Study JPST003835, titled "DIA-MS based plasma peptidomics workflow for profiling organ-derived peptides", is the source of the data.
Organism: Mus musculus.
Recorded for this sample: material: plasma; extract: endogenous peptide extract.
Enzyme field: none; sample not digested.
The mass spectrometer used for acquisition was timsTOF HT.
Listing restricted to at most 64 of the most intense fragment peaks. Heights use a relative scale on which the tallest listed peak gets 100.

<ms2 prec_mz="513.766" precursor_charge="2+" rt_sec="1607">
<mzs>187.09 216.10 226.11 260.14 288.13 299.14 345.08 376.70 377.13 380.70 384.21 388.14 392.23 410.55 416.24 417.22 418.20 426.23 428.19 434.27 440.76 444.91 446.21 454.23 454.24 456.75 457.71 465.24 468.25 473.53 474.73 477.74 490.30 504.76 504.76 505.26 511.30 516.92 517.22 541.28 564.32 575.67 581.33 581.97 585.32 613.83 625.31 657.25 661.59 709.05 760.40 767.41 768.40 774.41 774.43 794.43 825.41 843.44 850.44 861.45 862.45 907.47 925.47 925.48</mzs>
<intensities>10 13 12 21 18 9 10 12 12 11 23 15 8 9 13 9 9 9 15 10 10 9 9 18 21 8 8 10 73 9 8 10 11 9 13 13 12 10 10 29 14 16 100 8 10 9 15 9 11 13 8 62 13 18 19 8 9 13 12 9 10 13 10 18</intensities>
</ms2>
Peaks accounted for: {"226.11": "y4-NH3++", "288.13": "TW internal", "384.21": "y6++", "426.23": "y7-NH3++", "428.19": "b4-H2O", "454.23": "y8-H2O++", "468.25": "y4", "504.76": "precursor-H2O++", "505.26": "precursor-H2O++ 13C", "541.28": "b5-H2O", "581.33": "y5", "767.41": "y6", "774.41": "b7", "843.44": "b8-H2O", "850.44": "y7-H2O", "861.45": "b8", "862.45": "b8 13C", "907.47": "y8-H2O", "925.48": "y8"}
Interpretation: TGTWLKSSF
Confidence: very strong, 99%
Molecular formula: C48H71N11O14
Backbone bonds with an ion: 6 of 8
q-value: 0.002
Protein match: Methylated-DNA--protein-cysteine methyltransferase (Mgmt, P26187)
Protein positions: 192-200
Organism: Mus musculus